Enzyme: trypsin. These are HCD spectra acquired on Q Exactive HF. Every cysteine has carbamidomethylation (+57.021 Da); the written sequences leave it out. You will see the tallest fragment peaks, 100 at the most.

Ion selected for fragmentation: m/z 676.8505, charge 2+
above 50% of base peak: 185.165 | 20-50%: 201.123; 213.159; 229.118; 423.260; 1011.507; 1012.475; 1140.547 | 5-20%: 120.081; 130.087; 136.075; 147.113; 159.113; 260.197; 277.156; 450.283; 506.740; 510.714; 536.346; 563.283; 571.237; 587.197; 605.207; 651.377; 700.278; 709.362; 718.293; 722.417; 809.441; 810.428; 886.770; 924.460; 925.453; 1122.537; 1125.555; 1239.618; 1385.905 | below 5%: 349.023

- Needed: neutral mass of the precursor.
  A neutral mass of 1351.686 Da follows from (m/z − 1.00728) × 2.

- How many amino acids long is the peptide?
  12 amino acid residues.

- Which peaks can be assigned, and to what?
  185.165: a2
1140.547: y10
213.159: b2
201.123: VE-CO internal
1011.507: y9
423.260: y3
229.118: VE internal
536.346: y4
809.441: y7
147.113: y1
260.197: y2
1239.618: y11
1122.537: y10-H2O
136.075: imm(Y)
277.156: IY internal
651.377: y5
722.417: y6
924.460: y8
130.087: y1-NH3

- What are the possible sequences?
    IVESDSADIYLK: 99%

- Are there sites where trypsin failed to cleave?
  None were missed.

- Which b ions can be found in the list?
  b2.